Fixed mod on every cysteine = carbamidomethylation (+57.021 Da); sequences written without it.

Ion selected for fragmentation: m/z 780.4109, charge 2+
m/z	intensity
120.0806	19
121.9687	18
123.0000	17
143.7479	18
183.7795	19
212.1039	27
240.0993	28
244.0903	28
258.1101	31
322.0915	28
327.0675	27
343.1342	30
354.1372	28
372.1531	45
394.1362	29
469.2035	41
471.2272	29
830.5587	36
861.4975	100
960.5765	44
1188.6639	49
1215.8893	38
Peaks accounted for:
861.50 y9
960.58 y10
1188.66 y12
258.11 b2
372.15 b3
469.20 b4
240.10 b2-H2O
354.14 b3-H2O
212.10 int. NP
What it could be: {"[Formyl]-TQNPMVTGTSVLGVK": 0.40}
Precursor neutral mass: 1558.807 Da

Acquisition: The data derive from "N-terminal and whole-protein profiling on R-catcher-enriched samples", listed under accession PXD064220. The biological source of the sample is Homo sapiens. Experimental condition: material: cell line lysate, R-catcher-enriched proteins; treatment: R-catcher pull-down (N-terminal arginylation binder); extract: whole-protein tryptic digest, high-pH RPLC fractionated; fraction: high-pH fraction 09. For digestion, trypsin was used. Spectra were acquired by HCD fragmentation; the instrument was Q Exactive.